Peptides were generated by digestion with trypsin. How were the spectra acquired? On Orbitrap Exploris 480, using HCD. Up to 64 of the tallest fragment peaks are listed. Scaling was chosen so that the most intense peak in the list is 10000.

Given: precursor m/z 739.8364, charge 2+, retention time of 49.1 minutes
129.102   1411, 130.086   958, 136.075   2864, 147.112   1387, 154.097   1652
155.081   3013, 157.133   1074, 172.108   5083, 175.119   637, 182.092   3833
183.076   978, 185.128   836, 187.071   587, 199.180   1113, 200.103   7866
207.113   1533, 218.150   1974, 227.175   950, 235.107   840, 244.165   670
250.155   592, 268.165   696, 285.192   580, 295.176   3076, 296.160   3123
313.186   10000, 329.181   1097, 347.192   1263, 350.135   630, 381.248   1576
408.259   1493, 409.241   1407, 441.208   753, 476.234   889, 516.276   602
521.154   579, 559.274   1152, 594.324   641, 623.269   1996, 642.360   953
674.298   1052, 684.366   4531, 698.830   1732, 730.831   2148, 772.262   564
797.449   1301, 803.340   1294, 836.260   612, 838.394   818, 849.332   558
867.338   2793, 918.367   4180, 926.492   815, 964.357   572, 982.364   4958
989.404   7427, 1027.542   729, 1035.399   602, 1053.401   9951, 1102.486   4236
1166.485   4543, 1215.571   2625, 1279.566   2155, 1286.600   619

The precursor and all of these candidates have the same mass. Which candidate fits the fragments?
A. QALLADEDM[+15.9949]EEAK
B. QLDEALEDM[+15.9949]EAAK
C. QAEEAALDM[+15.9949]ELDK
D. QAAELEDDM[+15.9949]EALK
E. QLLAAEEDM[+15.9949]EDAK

A
Count the b and y ions that match: 12 for A, 2 for B, 3 for C, 3 for D and 4 for E.

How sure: very strong
Matched peaks:
ion	m/z
y1-H2O	129.102
y1-NH3	130.086
y1	147.112
internal AL-CO	157.133
a2	172.108
b2-H2O	182.092
b2-NH3	183.076
internal AL	185.128
internal AD	187.071
internal LL-CO	199.180
b2	200.103
y2	218.150
internal LL	227.175
a3	285.192
b3-H2O	295.176
b3-NH3	296.160
b3	313.186
y3-H2O	329.181
y3	347.192
b4-H2O	408.259
b4-NH3	409.241
y4	476.234
internal EDM[+15.9949]E	521.154
y5-CH4SO	559.274
b6-H2O	594.324
y5	623.269
y6-CH4SO	674.298
parent-H2O²⁺	730.831
y7-CH4SO	803.340
b8-H2O	838.394
y7-H2O	849.332
y7	867.338
y8-CH4SO	918.367
y8-H2O	964.357
y8	982.364
y9-CH4SO	989.404
y9-H2O	1035.399
y9	1053.401
y10-CH4SO	1102.486
y10	1166.485
y11-CH4SO	1215.571
y11	1279.566
y12-CH4SO	1286.600